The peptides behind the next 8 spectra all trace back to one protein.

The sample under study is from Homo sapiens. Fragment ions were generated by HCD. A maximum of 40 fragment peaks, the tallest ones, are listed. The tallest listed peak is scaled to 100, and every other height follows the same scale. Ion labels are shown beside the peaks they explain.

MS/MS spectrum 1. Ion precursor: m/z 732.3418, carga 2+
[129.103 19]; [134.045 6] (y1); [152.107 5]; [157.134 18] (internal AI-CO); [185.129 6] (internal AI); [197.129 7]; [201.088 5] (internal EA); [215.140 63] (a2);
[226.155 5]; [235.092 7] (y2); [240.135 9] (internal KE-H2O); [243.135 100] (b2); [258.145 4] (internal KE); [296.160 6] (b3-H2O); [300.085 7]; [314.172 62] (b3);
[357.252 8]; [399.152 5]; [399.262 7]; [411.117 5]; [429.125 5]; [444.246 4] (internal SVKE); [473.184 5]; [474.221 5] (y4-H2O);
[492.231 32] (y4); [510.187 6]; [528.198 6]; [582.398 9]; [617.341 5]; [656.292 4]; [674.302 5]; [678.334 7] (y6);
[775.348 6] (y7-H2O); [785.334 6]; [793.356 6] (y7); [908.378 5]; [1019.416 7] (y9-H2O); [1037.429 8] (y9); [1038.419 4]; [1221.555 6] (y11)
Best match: LEAIEDDSVKETD [99%]

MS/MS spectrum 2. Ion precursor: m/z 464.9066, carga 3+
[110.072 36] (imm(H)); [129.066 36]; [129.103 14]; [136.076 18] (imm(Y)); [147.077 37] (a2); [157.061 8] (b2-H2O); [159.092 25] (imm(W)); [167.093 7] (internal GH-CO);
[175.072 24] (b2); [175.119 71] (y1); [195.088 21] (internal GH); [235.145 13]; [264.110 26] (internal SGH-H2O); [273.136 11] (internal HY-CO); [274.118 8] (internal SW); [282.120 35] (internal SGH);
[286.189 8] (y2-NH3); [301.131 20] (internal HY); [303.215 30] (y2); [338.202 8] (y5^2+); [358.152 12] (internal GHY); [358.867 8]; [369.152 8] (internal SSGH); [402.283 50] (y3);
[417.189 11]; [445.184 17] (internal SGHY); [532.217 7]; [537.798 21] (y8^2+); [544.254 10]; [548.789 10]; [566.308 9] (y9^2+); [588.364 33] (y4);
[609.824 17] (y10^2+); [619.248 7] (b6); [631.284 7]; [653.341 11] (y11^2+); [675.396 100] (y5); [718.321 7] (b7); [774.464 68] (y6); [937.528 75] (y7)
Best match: SSSGHYVSWVKR [99%]

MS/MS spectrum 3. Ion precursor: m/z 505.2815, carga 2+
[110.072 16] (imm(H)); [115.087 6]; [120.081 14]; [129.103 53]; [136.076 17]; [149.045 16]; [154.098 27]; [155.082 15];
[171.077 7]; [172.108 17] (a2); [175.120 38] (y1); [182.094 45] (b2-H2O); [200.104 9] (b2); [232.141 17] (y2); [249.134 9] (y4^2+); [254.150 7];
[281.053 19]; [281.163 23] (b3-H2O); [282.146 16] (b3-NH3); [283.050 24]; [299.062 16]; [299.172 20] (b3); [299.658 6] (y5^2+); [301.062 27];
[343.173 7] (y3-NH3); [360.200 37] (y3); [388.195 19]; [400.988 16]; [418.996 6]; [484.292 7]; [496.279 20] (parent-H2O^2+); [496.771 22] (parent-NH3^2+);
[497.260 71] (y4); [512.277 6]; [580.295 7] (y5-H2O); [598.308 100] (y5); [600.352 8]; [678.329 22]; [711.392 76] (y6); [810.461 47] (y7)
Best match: QAVLTHQGR [99%]

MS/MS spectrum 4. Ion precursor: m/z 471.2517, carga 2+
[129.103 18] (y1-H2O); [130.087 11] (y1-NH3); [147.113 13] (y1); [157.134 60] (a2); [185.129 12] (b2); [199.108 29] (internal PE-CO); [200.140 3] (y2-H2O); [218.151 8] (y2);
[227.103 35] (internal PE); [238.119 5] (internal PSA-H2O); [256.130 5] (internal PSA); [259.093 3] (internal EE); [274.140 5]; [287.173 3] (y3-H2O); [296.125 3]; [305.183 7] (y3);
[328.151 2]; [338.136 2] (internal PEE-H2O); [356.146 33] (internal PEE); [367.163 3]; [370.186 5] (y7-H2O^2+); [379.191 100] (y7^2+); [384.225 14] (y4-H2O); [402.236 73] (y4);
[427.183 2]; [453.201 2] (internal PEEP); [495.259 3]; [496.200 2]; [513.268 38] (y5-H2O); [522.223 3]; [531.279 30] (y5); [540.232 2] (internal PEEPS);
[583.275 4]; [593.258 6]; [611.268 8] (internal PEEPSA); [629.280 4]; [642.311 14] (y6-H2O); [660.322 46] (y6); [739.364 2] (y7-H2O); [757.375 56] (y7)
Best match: ALPEEPSAK [99%]

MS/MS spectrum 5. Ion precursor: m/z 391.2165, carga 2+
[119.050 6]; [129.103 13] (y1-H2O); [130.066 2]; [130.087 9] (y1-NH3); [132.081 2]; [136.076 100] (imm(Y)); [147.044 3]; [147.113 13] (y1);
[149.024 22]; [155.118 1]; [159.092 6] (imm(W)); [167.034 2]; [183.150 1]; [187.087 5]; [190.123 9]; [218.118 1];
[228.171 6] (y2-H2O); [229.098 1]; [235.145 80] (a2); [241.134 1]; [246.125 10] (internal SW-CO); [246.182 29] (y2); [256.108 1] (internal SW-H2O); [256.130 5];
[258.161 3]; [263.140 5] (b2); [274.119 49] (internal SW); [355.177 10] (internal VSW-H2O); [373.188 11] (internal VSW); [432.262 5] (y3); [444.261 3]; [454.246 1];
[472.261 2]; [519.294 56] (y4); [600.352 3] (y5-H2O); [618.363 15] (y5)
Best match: YVSWVK [99%]

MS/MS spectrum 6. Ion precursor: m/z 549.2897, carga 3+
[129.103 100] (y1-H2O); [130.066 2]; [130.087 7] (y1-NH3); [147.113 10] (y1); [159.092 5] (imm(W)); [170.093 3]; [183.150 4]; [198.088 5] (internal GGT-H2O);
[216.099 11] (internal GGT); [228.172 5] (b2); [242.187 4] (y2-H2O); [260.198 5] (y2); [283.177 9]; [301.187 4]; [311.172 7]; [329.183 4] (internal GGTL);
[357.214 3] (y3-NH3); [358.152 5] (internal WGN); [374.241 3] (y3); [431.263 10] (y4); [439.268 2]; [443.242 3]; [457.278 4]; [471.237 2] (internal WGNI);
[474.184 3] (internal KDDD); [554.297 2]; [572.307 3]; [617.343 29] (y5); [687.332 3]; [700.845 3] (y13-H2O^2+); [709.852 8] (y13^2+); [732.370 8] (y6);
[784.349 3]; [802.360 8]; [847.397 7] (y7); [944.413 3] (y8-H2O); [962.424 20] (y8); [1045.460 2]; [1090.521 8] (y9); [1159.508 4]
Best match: VKGGTLKDDDWGNIK [99%]

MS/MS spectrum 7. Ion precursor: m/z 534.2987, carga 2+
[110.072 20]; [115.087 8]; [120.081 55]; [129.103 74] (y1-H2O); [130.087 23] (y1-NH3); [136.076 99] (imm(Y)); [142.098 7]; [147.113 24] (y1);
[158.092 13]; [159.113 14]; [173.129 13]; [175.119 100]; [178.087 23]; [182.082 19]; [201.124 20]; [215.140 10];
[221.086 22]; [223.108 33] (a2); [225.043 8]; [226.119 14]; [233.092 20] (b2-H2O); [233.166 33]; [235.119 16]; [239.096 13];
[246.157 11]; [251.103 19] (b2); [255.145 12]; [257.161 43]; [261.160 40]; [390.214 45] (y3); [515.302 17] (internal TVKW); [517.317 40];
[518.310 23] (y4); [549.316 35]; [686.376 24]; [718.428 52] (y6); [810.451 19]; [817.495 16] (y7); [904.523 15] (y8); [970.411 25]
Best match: YSVTVKWGK [99%]

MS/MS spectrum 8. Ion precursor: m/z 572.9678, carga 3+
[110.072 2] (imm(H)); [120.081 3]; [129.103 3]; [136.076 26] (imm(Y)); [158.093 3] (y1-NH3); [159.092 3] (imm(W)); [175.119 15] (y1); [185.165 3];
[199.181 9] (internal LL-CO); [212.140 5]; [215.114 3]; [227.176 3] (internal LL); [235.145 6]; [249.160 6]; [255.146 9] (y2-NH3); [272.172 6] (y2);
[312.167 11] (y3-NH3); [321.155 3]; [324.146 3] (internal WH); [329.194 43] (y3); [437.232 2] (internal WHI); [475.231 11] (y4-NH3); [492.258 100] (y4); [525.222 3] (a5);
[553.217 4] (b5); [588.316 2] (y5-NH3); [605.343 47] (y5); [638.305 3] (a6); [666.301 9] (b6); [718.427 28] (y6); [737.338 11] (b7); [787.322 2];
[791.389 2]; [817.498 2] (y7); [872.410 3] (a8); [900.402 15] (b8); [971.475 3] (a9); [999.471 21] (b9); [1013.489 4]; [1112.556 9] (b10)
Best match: GGDWHIAYVLLYGPR [99%]

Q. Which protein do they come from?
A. Ubiquitin carboxyl-terminal hydrolase 14 (USP14, P54578).

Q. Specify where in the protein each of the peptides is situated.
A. YSVTVKWGK (4-12), VKGGTLKDDDWGNIK (48-62), ALPEEPSAK (77-85), LEAIEDDSVKETD (215-227), QAVLTHQGR (421-429), SSSGHYVSWVKR (431-442), YVSWVK (436-441), GGDWHIAYVLLYGPR (469-483).

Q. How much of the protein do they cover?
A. The peptides cover 82 of the 494 residues, i.e. 17%.